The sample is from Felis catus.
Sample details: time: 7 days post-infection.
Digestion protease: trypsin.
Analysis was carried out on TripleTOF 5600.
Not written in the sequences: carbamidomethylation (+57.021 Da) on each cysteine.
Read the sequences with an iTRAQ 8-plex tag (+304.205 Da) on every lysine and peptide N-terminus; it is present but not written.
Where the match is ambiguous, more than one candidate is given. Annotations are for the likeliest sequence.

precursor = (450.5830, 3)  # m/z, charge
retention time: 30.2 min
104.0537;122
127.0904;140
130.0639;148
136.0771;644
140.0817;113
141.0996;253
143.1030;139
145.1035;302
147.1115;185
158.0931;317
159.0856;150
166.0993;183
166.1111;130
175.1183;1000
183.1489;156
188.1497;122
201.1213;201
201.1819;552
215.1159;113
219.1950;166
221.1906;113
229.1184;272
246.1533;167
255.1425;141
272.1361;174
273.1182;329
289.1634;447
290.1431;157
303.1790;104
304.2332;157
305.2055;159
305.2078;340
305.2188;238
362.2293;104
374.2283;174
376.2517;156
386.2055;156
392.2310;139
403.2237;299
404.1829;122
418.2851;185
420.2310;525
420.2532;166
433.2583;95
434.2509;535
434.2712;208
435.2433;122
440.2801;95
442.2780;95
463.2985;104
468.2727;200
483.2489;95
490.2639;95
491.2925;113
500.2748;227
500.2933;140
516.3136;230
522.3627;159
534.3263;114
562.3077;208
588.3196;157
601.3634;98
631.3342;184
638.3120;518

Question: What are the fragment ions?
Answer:
175.12 → y_1 +R
290.14 → y_2 +D
403.22 → y_3 +L
500.27 → y_4 +P
638.31 → b_3 +SMD
158.09 → y_1-17
272.14 → y_2-18
273.12 → y_2-17
386.21 → y_3-17
483.25 → y_4-17
104.05 → immonium M
305.21 → whole tag

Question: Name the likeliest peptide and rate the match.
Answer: SMDVLPLDR, probability 99%